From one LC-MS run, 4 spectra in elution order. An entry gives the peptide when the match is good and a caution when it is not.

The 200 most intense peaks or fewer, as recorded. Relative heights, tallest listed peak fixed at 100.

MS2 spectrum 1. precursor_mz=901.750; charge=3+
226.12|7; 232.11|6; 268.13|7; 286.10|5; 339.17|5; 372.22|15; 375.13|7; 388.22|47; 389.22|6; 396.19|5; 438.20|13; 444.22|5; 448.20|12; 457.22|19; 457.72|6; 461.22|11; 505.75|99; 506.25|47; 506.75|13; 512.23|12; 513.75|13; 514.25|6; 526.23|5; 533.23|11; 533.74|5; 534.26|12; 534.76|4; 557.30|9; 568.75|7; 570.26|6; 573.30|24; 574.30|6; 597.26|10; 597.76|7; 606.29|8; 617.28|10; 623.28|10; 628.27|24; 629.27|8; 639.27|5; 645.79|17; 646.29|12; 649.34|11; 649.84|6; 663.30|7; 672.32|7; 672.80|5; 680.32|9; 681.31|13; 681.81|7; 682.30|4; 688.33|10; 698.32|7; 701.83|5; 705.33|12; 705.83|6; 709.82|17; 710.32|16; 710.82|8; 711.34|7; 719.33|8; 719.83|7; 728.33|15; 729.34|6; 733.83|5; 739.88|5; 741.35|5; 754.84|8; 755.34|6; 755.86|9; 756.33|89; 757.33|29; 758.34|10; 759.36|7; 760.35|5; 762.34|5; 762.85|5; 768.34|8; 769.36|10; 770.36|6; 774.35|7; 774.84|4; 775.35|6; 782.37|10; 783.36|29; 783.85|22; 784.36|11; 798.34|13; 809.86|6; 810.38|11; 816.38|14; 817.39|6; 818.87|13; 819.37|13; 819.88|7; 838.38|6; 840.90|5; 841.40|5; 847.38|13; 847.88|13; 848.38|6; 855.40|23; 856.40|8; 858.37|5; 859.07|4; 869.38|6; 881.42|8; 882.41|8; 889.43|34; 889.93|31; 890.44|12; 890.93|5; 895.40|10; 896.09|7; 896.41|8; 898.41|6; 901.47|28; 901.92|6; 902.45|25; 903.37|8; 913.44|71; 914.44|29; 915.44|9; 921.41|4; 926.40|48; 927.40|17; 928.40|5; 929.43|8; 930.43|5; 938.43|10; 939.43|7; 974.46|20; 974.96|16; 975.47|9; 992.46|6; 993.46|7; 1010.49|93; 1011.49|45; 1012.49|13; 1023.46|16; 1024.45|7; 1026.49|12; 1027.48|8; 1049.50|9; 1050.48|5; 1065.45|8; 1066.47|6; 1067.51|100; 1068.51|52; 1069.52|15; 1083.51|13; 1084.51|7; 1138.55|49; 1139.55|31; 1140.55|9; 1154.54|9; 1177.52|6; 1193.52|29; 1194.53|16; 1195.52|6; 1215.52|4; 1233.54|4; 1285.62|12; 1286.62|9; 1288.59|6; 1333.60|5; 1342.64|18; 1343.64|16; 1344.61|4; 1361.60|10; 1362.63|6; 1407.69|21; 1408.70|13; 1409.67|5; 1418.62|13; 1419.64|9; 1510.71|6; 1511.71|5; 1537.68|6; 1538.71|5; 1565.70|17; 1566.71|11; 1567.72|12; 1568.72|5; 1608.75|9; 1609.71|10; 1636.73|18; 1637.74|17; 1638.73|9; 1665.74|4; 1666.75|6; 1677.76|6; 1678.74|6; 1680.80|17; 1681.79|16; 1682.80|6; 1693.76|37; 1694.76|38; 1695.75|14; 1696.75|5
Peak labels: -
Leading candidate: unknown

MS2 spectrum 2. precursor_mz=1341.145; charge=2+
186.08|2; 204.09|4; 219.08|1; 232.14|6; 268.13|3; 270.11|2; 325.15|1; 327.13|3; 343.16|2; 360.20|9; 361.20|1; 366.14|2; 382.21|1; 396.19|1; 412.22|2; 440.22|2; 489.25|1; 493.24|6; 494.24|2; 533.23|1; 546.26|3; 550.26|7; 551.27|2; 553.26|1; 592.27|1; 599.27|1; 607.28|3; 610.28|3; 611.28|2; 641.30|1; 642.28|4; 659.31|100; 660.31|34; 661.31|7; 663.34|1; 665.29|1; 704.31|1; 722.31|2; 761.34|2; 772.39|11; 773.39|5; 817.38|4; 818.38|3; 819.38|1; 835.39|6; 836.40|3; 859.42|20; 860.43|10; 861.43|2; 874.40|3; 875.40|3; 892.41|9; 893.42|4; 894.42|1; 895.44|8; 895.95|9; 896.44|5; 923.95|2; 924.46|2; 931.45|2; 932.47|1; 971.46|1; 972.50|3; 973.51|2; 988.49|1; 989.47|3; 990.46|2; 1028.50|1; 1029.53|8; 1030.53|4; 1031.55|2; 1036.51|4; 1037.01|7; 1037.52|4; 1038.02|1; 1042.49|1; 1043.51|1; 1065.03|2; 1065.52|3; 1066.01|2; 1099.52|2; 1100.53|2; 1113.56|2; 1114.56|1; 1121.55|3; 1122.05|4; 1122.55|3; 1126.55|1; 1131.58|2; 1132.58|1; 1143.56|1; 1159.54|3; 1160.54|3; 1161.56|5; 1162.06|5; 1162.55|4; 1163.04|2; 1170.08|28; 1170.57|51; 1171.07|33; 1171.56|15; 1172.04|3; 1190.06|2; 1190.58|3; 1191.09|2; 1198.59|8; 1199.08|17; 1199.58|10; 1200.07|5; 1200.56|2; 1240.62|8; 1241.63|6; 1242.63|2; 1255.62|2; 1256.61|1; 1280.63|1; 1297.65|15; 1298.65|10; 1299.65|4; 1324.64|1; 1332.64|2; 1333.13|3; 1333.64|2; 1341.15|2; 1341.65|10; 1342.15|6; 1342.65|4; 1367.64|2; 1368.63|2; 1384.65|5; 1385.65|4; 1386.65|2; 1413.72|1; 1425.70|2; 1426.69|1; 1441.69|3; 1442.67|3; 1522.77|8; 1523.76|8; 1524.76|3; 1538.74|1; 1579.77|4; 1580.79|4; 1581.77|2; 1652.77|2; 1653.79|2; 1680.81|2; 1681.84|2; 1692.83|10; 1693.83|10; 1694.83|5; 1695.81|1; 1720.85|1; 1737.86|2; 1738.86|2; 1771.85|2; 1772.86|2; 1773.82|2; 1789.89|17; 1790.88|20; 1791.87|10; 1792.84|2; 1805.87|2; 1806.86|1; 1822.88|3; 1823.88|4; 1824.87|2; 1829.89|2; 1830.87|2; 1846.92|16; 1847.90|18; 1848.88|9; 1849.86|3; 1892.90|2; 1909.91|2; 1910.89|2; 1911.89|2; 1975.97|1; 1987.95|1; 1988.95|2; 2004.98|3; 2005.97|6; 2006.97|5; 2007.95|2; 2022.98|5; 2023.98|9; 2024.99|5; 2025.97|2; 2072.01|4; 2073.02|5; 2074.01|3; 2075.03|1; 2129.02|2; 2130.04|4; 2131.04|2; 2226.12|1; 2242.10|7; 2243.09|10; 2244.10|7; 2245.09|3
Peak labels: -
Leading candidate: no confident match

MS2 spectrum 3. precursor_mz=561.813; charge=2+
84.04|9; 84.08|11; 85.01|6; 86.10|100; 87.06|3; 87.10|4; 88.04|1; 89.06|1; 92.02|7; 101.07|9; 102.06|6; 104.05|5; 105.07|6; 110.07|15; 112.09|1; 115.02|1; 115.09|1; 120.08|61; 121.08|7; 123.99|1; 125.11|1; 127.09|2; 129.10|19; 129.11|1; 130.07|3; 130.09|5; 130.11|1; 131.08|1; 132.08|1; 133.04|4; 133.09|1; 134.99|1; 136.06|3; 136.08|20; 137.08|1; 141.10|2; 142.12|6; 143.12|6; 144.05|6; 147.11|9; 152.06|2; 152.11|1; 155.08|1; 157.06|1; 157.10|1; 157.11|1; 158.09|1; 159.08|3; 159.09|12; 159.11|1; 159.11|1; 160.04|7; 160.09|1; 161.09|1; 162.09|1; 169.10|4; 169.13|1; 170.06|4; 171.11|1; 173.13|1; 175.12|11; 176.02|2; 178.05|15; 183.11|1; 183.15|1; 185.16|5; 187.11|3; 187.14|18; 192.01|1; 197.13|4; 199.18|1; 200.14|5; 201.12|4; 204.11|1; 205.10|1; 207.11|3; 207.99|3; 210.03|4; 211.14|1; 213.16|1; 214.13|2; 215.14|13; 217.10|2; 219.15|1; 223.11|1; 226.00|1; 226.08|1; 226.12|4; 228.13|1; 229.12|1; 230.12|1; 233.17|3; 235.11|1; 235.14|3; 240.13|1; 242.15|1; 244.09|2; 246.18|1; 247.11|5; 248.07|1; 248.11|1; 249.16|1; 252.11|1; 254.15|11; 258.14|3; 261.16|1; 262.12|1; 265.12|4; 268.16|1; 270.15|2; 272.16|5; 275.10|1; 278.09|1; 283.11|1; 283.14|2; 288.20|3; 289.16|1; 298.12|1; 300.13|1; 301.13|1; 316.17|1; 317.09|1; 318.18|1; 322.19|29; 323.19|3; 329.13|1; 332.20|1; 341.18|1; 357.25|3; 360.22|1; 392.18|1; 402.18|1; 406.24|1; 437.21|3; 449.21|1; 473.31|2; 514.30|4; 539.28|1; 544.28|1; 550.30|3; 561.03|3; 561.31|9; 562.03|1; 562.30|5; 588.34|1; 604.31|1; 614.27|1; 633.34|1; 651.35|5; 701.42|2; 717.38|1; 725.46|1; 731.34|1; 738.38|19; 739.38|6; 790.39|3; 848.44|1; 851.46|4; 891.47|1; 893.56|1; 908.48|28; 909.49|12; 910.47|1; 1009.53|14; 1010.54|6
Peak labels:
175.12 y1 +R
322.19 y2 +F
437.21 y3 +D
550.30 y4 +I
651.35 y5 +T
738.38 y6 +S
851.46 y7 +L
908.48 y8 +G
1009.53 y9 +T
215.14 b2 +IT
272.16 b3 +G
157.11 y1-H2O
158.09 y1-NH3
633.34 y5-H2O
197.13 b2-H2O
254.15 b3-H2O
187.14 a2
131.08 int TG-CO
143.12 int GL-CO
159.08 int TG
171.11 int GL
173.13 int LS-CO
183.11 int LS-H2O
201.12 int LS
229.12 int ID
240.13 int GLS-H2O
258.14 int GLS
86.10 L/I immonium
88.04 D immonium
112.09 R-NH3 immonium
120.08 F immonium
129.11 R immonium
87.10 L/I immonium M+1
121.08 F immonium M+1
323.19 y2 M+1
739.38 y6 M+1
909.49 y8 M+1
1010.54 y9 M+1
Leading candidate: ITGLSTIDFR
Certainty: confident, 99%
Lower-ranked matches: -
Modified residues: none; Taxon: Homo sapiens; Order not fixed by the main ion series: none

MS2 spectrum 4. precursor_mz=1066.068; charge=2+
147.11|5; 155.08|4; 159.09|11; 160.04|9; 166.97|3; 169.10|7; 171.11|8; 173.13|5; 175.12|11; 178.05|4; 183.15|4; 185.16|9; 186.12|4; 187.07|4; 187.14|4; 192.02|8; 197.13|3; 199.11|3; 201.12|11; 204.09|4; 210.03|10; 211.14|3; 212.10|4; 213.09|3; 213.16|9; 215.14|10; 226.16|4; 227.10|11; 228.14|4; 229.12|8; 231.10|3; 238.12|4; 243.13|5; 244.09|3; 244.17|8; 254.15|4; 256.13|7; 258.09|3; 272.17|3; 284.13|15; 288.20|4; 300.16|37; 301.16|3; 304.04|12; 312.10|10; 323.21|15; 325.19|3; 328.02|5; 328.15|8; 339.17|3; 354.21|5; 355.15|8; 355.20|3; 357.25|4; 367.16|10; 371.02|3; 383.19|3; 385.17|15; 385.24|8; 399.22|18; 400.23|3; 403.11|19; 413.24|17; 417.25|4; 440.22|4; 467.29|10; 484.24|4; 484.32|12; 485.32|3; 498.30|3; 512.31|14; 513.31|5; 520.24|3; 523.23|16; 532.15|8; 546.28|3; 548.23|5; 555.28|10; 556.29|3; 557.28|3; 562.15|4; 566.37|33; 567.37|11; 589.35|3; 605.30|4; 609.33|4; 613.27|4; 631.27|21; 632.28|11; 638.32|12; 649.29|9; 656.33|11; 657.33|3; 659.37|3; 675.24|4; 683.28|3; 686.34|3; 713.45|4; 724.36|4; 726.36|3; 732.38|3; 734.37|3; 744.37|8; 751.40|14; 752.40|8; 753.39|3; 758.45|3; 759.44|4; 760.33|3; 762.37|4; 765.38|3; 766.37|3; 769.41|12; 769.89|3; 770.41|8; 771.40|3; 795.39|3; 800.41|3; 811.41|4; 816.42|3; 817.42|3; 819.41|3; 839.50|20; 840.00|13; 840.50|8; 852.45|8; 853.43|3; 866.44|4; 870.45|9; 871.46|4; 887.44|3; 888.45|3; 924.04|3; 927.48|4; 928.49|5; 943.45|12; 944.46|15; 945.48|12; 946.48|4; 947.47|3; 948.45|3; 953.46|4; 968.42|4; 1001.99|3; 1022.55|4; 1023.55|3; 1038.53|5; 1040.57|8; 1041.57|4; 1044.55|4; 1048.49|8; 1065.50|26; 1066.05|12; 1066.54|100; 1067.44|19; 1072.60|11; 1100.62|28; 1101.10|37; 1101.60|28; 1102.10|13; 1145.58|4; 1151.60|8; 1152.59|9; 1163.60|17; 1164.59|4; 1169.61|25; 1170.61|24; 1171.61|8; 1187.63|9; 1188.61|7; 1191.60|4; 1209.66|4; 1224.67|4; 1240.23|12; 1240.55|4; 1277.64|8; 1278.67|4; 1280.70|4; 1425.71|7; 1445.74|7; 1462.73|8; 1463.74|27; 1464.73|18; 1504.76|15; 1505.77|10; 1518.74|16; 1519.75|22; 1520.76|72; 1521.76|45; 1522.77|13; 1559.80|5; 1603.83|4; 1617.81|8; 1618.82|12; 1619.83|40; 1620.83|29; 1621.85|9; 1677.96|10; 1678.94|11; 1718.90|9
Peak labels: -
Leading candidate: no peptide assigned

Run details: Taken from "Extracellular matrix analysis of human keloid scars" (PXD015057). Source species: Homo sapiens. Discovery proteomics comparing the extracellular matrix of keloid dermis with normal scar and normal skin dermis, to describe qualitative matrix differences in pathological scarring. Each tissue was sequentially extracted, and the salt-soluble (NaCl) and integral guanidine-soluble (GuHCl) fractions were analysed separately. Sample conditions: material: dermis (de-epithelialized skin); extract: 0.5 M sodium chloride (loosely bound ECM fraction). Protease: trypsin. For these measurements the instrument was Q Exactive.